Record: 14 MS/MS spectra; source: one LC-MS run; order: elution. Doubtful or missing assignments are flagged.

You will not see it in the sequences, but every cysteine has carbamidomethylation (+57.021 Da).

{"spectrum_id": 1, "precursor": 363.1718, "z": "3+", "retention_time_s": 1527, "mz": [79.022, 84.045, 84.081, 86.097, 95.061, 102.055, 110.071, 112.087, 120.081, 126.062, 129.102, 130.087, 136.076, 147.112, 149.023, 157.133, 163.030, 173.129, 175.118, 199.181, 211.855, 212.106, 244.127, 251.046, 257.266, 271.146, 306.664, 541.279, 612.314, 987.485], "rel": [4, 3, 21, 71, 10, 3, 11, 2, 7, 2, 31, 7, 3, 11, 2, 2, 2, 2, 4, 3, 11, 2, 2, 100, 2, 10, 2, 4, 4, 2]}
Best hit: none found

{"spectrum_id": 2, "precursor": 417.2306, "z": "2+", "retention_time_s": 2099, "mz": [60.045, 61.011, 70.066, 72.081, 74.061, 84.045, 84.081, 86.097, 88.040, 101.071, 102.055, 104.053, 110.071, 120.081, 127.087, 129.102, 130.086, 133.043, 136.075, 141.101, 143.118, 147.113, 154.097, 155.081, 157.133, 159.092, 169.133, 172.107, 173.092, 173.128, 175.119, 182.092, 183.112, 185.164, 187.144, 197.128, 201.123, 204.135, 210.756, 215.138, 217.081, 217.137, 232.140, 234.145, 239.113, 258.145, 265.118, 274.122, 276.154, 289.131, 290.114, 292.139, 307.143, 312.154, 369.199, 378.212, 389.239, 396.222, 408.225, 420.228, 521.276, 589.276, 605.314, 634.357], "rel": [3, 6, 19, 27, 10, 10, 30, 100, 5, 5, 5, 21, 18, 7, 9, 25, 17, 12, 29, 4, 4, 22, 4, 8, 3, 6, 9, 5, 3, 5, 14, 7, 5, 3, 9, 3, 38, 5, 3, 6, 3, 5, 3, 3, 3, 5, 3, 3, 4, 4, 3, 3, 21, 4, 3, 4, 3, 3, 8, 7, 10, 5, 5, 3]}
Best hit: QALTLCK
ID confidence: strong
Mods: only the fixed ones; Formula: C35H64N10O11S; Intensity explained: 47%
Peaks accounted for: 86.097: imm L/I; 84.081: imm K-NH3; 129.102: y1-H2O+; 147.113: y1+; 307.143: y2+; 130.086: y1-NH3+; 133.043: imm C(cam); 84.045: imm Q-NH3; 74.061: imm T; 521.276: y4+; 408.225: prec-H2O++; 182.092: b2-H2O+; 420.228: y3+; 172.107: a2+; 101.071: a1+; 289.131: y2-H2O+; 396.222: b4-H2O+; 290.114: y2-NH3+; 634.357: y5+

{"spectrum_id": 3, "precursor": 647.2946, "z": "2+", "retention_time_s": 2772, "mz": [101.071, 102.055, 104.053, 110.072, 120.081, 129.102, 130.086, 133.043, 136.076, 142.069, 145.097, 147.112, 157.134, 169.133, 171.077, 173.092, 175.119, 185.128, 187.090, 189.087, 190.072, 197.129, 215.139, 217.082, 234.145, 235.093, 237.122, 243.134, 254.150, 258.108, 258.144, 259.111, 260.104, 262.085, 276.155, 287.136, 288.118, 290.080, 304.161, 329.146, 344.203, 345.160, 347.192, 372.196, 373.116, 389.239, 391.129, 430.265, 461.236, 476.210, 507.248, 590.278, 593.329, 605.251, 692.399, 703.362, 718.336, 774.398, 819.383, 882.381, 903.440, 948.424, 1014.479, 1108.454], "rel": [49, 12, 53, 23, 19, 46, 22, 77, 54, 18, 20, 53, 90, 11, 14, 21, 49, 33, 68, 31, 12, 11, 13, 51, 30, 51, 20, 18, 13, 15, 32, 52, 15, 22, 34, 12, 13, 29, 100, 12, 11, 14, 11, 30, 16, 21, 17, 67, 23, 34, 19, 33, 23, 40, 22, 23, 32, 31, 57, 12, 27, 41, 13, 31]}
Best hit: MMQEAIENAEK
ID confidence: very strong
Mods: none; Formula: C52H88N14O20S2; Intensity explained: 28%
Peaks accounted for: 147.112: y1+; 104.053: imm M; 235.093: a2+; 101.071: imm Q; 129.102: y1-H2O+; 276.155: y2+; 590.278: y5+; 258.144: y2-H2O+; 774.398: y7+; 903.440: y8+; 461.236: y4+; 703.362: y6+; 130.086: y1-NH3+; 507.248: y9-H2O++; 1014.479: y9-NH3+; 102.055: imm E; 329.146: internal QEA; 347.192: y3+

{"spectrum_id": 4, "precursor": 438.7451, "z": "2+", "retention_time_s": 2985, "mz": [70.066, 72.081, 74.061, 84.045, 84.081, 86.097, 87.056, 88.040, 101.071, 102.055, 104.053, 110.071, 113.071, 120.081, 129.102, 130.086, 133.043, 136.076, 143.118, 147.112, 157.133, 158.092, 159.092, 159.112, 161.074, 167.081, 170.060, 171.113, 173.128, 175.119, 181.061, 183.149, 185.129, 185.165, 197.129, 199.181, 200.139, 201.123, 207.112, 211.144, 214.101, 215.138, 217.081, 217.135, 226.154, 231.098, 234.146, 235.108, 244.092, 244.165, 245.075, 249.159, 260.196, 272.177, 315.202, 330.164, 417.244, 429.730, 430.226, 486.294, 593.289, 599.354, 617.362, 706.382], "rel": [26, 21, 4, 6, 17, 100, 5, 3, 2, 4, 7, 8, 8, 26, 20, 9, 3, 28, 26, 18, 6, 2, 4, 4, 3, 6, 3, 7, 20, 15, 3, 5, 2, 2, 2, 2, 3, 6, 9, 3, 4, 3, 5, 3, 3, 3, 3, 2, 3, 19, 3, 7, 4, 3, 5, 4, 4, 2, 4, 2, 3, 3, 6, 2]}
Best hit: unidentified

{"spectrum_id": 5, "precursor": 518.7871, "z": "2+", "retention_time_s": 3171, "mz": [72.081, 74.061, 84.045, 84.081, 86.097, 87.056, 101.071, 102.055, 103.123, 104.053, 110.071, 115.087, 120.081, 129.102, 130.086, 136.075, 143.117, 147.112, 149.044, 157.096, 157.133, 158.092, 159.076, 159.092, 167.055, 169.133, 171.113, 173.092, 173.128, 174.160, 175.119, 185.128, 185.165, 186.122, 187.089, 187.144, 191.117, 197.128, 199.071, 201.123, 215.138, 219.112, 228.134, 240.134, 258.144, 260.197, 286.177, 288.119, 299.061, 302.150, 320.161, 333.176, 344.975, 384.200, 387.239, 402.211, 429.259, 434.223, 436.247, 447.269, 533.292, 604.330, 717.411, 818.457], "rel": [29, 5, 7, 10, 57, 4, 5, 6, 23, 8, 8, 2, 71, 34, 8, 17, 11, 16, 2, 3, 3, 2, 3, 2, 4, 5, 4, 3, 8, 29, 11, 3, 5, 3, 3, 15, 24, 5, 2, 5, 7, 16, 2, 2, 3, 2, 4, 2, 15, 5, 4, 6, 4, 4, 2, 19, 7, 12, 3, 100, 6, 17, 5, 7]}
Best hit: AFTLNETLK
ID confidence: moderate
Peaks accounted for: 120.081: imm F; 86.097: imm L/I; 129.102: y1-H2O+; 191.117: a2+; 604.330: y5+; 147.112: y1+; 219.112: b2+; 84.081: imm K-NH3; 130.086: y1-NH3+; 84.045: imm E-H2O; 818.457: y7+; 102.055: imm E; 717.411: y6+; 302.150: b3-H2O+; 74.061: imm T; 87.056: imm N; 320.161: b3+; 260.197: y2+

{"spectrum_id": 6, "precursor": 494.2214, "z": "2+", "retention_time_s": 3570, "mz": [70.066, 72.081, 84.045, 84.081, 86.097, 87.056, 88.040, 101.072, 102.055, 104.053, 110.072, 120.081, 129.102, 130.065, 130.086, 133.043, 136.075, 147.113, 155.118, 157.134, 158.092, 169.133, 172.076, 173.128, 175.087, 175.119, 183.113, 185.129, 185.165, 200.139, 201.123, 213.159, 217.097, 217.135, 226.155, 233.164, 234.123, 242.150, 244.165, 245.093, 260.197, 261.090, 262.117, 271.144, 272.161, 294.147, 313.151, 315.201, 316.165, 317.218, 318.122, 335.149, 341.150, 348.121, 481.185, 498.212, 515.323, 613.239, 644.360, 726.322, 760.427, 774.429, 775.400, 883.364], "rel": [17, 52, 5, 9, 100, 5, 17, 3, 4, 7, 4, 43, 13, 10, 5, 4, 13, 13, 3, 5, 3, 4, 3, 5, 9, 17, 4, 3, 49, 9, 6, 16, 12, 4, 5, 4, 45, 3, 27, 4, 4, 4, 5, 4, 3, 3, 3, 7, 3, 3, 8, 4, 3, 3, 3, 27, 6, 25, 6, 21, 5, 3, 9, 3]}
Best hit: NFLDYCR
ID confidence: strong
Mods: only the fixed ones; Formula: C43H62N12O13S; Intensity explained: 47%
Peaks accounted for: 86.097: imm L/I; 234.123: a2+; 120.081: imm F; 498.212: y3+; 613.239: y4+; 726.322: y5+; 175.119: y1+; 88.040: imm D; 136.075: imm Y; 318.122: y2-NH3+; 262.117: b2+; 87.056: a1+; 133.043: imm C(cam); 245.093: b2-NH3+; 335.149: y2+; 158.092: y1-NH3+; 481.185: y3-NH3+

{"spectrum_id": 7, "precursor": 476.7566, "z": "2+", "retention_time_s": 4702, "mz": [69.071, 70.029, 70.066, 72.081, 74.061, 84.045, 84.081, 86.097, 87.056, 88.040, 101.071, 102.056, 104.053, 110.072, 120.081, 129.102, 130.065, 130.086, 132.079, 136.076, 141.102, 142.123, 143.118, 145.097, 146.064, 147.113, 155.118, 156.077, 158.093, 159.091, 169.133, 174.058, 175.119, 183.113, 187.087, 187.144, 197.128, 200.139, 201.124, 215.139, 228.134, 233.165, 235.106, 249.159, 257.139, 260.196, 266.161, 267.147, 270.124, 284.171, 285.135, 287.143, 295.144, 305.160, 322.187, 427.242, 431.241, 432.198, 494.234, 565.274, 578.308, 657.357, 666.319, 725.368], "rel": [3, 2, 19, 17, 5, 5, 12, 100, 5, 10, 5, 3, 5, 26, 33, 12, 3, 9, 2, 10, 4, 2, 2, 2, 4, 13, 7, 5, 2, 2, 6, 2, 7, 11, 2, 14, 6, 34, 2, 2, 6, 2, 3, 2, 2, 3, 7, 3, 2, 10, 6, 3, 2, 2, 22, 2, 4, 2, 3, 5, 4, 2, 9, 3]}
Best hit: NLFFFHK
ID confidence: strong
Mods: none; Formula: C49H65N11O9; Intensity explained: 55%
Peaks accounted for: 86.097: imm L/I; 200.139: a2+; 120.081: imm F; 110.072: imm H; 147.113: y1+; 129.102: y1-H2O+; 84.081: imm K-NH3; 284.171: y2+; 130.086: y1-NH3+; 266.161: y2-H2O+; 285.135: internal FH; 228.134: b2+; 87.056: a1+; 431.241: y3+; 578.308: y4+; 267.147: y2-NH3+; 295.144: internal FF; 257.139: internal FH-CO

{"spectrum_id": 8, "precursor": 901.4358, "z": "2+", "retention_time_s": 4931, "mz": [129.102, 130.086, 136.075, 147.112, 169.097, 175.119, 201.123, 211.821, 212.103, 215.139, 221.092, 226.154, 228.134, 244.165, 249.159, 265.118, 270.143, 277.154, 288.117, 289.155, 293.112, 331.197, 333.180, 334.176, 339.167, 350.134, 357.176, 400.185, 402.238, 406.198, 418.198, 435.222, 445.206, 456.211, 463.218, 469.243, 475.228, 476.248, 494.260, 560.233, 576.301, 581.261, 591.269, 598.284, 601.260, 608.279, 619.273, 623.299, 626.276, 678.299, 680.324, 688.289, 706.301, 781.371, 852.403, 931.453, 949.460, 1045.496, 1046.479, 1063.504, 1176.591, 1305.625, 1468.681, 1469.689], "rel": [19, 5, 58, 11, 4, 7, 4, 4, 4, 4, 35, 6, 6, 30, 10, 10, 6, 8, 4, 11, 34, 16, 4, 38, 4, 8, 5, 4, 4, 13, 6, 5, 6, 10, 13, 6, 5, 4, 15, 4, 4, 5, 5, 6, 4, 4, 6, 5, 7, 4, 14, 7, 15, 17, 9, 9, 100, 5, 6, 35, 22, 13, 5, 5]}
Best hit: none found

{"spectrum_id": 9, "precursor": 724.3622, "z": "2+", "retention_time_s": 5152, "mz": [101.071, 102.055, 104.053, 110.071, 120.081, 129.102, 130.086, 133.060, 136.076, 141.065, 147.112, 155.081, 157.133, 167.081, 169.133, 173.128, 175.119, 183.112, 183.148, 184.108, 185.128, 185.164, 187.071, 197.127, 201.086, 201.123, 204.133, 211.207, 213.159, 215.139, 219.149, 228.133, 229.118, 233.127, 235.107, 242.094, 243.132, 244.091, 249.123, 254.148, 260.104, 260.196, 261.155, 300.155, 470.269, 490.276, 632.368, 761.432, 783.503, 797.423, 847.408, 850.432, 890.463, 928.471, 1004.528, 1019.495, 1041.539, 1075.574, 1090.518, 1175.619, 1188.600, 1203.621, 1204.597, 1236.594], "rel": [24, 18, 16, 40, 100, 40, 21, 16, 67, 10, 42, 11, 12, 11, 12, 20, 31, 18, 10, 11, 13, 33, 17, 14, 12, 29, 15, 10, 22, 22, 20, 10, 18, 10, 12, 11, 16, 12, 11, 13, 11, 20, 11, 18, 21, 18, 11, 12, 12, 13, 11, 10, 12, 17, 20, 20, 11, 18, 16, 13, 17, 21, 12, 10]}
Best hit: QMFLMNNVPTPR
ID confidence: moderate
Peaks accounted for: 120.081: imm F; 175.119: y1+; 101.071: a1+; 470.269: y4+; 1188.600: y10+; 928.471: y8+; 104.053: imm M; 797.423: y7+; 1041.539: y9+; 242.094: b2-H2O+; 260.104: b2+

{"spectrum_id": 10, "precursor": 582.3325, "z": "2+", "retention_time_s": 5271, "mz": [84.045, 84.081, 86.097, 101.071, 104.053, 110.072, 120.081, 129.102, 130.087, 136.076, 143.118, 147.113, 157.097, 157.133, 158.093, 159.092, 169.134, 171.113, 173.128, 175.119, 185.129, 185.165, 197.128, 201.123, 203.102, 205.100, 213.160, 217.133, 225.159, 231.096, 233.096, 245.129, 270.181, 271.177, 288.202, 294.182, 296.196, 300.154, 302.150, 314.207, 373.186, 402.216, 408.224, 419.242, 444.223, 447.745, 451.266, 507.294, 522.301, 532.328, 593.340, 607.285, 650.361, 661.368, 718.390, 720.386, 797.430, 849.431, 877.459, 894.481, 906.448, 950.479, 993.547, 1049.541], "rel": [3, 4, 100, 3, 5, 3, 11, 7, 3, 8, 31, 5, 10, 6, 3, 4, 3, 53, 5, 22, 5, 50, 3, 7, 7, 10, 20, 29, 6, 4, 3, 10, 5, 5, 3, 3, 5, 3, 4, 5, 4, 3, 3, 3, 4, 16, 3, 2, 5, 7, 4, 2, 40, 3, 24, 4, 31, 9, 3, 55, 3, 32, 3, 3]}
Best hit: no reliable match

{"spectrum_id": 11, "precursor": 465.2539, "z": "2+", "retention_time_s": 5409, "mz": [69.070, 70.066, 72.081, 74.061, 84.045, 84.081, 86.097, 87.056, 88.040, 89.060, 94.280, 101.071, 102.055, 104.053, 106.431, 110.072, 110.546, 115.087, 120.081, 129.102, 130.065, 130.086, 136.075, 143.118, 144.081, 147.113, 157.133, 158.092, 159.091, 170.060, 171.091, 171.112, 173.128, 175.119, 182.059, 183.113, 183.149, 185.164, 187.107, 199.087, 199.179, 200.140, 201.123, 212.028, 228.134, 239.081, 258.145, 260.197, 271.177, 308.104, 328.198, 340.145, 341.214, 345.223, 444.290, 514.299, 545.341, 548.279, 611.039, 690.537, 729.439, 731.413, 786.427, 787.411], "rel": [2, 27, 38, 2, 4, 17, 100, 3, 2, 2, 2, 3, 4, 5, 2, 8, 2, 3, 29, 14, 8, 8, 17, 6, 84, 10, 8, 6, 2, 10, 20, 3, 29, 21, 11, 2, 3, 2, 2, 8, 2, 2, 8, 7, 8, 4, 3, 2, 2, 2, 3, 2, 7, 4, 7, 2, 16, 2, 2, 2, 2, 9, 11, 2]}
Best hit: none found

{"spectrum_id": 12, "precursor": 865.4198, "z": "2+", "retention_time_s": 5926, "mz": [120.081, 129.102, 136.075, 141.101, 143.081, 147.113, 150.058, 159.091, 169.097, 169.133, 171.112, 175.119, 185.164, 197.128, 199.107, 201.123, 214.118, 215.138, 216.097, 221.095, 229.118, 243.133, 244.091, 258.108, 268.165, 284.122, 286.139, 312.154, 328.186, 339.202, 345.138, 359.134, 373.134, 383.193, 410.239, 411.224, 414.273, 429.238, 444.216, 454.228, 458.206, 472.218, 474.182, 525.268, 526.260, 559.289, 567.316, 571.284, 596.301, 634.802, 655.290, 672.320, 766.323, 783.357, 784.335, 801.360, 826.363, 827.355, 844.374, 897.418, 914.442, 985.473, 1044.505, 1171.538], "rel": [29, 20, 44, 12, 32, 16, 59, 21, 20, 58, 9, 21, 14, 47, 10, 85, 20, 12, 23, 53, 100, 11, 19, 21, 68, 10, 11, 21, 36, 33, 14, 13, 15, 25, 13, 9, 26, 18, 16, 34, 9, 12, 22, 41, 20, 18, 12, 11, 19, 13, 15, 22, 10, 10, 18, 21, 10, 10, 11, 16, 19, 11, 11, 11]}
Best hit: no reliable match

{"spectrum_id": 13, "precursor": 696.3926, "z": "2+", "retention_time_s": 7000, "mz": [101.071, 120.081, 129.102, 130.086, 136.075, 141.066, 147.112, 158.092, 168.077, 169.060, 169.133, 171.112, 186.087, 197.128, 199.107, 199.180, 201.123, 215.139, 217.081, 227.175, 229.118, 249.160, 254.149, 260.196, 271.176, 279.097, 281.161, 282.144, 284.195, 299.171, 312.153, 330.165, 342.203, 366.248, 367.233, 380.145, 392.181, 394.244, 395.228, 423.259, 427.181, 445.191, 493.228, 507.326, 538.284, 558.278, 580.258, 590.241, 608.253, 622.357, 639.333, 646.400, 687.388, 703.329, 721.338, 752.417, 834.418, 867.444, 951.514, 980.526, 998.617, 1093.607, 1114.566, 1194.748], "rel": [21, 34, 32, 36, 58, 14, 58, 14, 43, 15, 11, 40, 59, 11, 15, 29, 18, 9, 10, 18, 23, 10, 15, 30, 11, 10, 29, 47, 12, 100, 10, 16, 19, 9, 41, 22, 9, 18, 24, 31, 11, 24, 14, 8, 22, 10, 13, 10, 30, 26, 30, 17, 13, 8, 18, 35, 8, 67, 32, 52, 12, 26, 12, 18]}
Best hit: no confident match

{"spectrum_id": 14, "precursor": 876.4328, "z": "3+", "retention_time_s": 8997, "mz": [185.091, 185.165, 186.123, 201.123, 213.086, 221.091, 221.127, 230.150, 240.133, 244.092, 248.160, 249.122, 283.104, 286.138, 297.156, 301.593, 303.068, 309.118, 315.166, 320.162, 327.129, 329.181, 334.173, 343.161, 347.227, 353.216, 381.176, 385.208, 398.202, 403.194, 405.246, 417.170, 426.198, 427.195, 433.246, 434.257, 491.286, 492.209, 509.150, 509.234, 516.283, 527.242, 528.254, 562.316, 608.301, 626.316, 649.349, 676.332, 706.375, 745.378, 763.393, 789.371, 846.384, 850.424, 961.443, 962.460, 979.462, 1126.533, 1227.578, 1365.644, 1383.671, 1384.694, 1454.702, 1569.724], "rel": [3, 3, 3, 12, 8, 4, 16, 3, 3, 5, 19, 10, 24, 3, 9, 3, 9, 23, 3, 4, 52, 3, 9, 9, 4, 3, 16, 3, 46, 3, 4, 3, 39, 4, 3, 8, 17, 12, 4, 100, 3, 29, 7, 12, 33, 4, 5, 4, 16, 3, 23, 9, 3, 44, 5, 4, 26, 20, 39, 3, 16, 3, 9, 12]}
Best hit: not identified

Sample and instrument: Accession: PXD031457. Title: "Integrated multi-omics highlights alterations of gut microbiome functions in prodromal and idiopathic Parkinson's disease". Sample conditions: organism: human gut metagenome; material: feces. Enzymatic digestion was performed using trypsin. Mass spectrometer: Q Exactive HF.